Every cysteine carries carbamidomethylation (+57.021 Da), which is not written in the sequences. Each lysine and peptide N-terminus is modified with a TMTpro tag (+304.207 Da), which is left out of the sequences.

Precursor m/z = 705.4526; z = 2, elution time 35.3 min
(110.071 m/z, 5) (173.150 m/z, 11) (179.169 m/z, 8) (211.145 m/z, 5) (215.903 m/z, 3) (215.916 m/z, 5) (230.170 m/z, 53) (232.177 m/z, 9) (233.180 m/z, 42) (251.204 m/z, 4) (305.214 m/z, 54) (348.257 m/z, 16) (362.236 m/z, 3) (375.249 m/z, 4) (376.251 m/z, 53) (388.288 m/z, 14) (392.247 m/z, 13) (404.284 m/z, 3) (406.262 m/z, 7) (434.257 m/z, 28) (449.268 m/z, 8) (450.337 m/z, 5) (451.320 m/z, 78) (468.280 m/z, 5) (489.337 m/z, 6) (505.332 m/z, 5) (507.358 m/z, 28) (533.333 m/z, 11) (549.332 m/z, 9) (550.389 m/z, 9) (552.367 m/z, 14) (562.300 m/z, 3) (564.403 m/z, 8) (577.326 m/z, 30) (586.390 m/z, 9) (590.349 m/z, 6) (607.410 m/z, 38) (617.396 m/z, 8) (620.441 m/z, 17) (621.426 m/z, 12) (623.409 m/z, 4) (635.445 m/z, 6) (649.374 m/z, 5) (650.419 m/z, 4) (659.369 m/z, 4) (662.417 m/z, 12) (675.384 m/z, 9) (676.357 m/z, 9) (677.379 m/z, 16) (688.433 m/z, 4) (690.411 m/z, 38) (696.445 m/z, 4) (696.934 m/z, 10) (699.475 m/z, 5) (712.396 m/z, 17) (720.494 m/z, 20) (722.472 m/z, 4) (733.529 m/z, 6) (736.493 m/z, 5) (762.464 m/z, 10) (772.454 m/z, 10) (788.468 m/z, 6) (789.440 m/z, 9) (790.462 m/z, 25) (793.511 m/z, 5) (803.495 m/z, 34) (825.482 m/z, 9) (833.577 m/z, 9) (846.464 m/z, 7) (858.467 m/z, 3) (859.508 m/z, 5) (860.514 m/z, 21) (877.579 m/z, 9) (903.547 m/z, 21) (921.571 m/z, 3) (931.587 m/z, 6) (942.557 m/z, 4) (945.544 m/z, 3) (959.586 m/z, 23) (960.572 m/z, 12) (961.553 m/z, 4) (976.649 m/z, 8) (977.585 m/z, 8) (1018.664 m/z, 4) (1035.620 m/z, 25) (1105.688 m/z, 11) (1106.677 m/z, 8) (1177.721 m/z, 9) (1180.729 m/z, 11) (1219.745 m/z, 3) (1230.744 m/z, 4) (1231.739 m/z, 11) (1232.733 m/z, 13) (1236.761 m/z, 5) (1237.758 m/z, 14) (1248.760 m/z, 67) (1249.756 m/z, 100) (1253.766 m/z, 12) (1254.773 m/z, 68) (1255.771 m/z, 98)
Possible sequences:
#1 SGQLLGVK (firm, 99%)
PTMs: only the fixed ones | Formula: C51[13C]14H114N12[15N]4O17 | Calculated monoisotopic mass: 1408.8899 Da | Mass error: +0.5 ppm | Explained intensity: 27% | Backbone bonds with an ion: 7 of 7 | Protein match: Transcriptional regulator Kaiso (ZBTB33, Q86T24) | Position in protein: 104-111 | Protein's organism: Homo sapiens | Precursor neutral mass: 1408.891 Da | Order not shown by the fragments: none
Annotated peaks: y1 at 451.32; tag ion at 305.21; y3 at 607.41; b4 at 690.41; b5 at 803.50; b3 at 577.33; b7 at 959.59; b6 at 860.51; y4 at 720.49; b1 at 392.25; a4 at 662.42; precursor-NH3++ at 696.93; y2 at 550.39; y5 at 833.58; a3 at 549.33; b2 at 449.27; a7 at 931.59; precursor-H2O++ at 696.45; b7-NH3 at 942.56; y7 at 1018.66

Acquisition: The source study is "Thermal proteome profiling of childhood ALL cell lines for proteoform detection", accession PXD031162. This sample is of Homo sapiens origin. Experimental condition: material: cells; health: childhood B cell precursor acute lymphoblastic leukemia; extract: soluble protein after heat treatment; fraction: 56. enzyme=trypsin. Instrument: Q Exactive HF; fragmentation: HCD.